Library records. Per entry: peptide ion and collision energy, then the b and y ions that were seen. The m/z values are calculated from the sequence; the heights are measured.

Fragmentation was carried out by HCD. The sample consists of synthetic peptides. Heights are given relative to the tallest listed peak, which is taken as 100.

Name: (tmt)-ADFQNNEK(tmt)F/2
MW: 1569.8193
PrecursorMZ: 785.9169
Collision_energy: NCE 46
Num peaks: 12
301.207 23 b1
416.234 100 b2
523.344 15 y2
563.303 20 b3
652.387 4 y3
691.361 16 b4
766.430 4 y4
805.404 12 b5
880.473 4 y5
919.447 7 b6
1008.531 1 y6
1048.490 4 b7

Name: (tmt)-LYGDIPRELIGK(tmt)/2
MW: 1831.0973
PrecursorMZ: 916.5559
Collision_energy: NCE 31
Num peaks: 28
343.254 25 b1
376.276 11 y1
433.297 14 y2
506.318 10 b2
521.335 11 y7²⁺
546.381 5 y3
563.339 2 b3
577.877 100 y8²⁺
643.869 2 b9²⁺
659.465 7 y4
678.366 71 b4
700.411 3 b10²⁺
728.922 4 b11²⁺
745.432 6 y11²⁺
788.508 6 y5
791.450 20 b5
888.503 7 b6
944.609 3 y6
1041.662 25 y7
1044.604 3 b7
1154.746 64 y8
1173.646 3 b8
1269.773 3 y9
1286.731 3 b9
1326.794 14 y10
1399.815 7 b10
1456.836 5 b11
1489.858 19 y11

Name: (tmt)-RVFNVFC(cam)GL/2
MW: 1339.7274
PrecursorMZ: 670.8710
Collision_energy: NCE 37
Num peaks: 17
132.102 23 y1
189.123 29 y2
349.154 65 y3
373.729 85 b4²⁺
386.271 18 b1
423.263 95 b5²⁺
485.340 6 b2
496.222 7 y4
496.798 100 b6²⁺
576.813 69 b7²⁺
605.324 34 b8²⁺
632.408 9 b3
746.451 50 b4
845.519 47 b5
992.588 40 b6
1152.619 3 b7
1209.640 5 b8

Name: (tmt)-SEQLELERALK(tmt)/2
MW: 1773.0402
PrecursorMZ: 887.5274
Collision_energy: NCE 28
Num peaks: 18
317.202 28 b1
376.276 100 y1
446.245 39 b2
479.816 16 y6²⁺
489.360 16 y2
544.337 10 y7²⁺
560.397 26 y3
574.303 28 b3
664.909 73 y9²⁺
687.387 17 b4
699.893 42 b10²⁺
716.498 68 y4
816.430 62 b5
958.625 39 y6
1058.557 39 b7
1087.667 16 y7
1214.658 18 b8
1398.779 11 b10

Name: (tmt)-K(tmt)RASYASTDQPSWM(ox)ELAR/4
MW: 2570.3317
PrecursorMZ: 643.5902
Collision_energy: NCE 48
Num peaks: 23
175.119 100 y1
246.156 19 y2
294.218 7 b1²⁺
301.204 6 b4³⁺
355.559 6 b5³⁺
359.240 35 y3
372.268 8 b2²⁺
379.238 5 b6³⁺
451.303 8 b4²⁺
480.273 11 b9³⁺
488.283 29 y4
532.834 19 b5²⁺
568.353 22 b6²⁺
587.428 10 b1
611.869 15 b7²⁺
635.318 10 y5
662.393 11 b8²⁺
719.906 71 b9²⁺
783.936 9 b10²⁺
821.397 3 y6
908.429 4 y7
1005.482 2 y8
1438.805 3 b9

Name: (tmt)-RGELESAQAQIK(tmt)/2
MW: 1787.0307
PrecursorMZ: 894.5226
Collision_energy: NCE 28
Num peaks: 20
376.276 100 y1
386.271 33 b1
489.360 29 y2
572.335 25 b3
617.418 22 y3
650.346 27 b10²⁺
685.419 8 b4
688.456 20 y4
706.888 14 b11²⁺
814.462 43 b5
887.551 16 y6
901.494 4 b6
974.583 35 y7
1100.590 8 b8
1103.626 4 y8
1171.627 8 b9
1216.710 10 y9
1299.685 14 b10
1402.774 12 y11
1412.770 18 b11

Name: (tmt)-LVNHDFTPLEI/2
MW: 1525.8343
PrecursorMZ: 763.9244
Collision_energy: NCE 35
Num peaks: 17
261.145 6 y2
343.254 9 b1
374.229 3 y3
404.729 100 b5²⁺
442.323 11 b2
471.281 18 y4
478.264 35 b6²⁺
528.787 26 b7²⁺
556.366 24 b3
572.329 2 y5
577.314 13 b8²⁺
633.856 6 b9²⁺
693.424 11 b4
698.377 4 b10²⁺
808.451 35 b5
955.520 19 b6
1056.568 18 b7